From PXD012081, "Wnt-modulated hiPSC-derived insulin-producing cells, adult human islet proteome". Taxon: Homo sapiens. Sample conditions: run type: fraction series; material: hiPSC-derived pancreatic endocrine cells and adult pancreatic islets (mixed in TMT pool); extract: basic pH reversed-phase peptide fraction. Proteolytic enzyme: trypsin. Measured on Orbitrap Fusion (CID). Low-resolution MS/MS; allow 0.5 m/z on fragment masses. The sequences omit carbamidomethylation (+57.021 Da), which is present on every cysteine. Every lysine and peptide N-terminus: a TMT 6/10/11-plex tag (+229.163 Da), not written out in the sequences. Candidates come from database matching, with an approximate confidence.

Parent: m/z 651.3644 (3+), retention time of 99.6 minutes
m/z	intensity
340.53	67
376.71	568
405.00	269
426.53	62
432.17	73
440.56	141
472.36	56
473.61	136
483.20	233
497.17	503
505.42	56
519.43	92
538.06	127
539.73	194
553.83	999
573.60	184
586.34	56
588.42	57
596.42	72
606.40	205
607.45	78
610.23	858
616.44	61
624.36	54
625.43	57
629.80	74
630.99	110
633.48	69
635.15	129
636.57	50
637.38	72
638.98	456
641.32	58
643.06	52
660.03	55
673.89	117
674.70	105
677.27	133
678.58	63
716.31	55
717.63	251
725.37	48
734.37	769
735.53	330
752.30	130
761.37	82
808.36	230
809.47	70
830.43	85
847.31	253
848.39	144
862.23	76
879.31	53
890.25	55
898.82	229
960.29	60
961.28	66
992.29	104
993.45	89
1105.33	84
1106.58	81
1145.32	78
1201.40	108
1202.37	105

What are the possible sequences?
YRSDGALLLGASSLSGR [secure, 99%]

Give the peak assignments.
| m/z | ion |
|---|---|
| 432.17 | y4 |
| 606.40 | y6 |
| 677.27 | y7 |
| 734.37 | y8 |
| 847.31 | y9 |
| 808.36 | b5 |
| 405.00 | b5 2+ |
| 879.31 | b6 |
| 497.17 | b7 2+ |
| 610.23 | b9 2+ |
| 673.89 | b11 2+ |
| 717.63 | b12 2+ |
| 761.37 | b13 2+ |
| 716.31 | y8-H2O |
| 830.43 | y9-NH3 |
| 607.45 | y6 13C |
| 735.53 | y8 13C |
| 809.47 | b5 13C |
| 848.39 | y9 13C |

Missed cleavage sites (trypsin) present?
1, namely after R2.

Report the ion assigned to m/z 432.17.
m/z 432.17 is identified as y4, representing the last 4 residues (LSGR), charge 1+.